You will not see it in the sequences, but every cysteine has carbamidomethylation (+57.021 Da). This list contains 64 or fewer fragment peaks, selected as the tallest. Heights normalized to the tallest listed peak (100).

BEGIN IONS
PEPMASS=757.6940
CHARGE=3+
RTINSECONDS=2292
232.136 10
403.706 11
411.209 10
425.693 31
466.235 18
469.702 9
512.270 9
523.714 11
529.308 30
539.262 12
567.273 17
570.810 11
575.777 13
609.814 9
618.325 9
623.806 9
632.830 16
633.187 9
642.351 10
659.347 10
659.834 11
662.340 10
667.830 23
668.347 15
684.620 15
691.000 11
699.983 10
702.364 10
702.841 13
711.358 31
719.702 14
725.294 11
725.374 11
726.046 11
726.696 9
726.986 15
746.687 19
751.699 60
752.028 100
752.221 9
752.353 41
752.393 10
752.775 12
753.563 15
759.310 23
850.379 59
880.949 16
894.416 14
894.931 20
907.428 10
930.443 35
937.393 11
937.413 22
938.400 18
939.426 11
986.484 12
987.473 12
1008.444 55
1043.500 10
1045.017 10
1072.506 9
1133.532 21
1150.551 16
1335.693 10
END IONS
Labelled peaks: 425.693 = y8^2; 466.235 = b5-H2O; 529.308 = y5; 567.273 = b12-NH3^2; 575.777 = b12^2; 623.806 = b13-NH3^2; 702.364 = b15-H2O^2; 702.841 = b15-NH3^2; 711.358 = b15^2; 751.699 = parent-H2O^3; 752.028 = parent-NH3^3; 752.393 = y8-H3PO4; 850.379 = y8; 880.949 = y19-H3PO4^2; 894.416 = y18^2; 937.413 = y9; 986.484 = y20^2; 1008.444 = y10; 1043.500 = y21^2; 1133.532 = b12-NH3; 1150.551 = b12
Interpretation: QGNLASGLHSNAIASPGS[Phospho]PSLGR
P(correct): 90%
PTMs: phosphorylation on S18
Elemental formula: C91H152N31O35P
Theoretical neutral mass: 2270.0805 Da
Mass error: -8.9 ppm
Intensity explained: 50%
Bond coverage: 8 of 22
Order taken from the database: Q1-G2, L4-A5, S6-A12, P16-S18, P19-R23

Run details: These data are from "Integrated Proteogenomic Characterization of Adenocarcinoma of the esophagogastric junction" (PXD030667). Sample origin: Homo sapiens. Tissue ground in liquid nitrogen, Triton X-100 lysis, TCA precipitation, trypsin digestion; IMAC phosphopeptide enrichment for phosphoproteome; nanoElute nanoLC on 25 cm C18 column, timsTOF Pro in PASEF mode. The enzyme used for digestion was trypsin.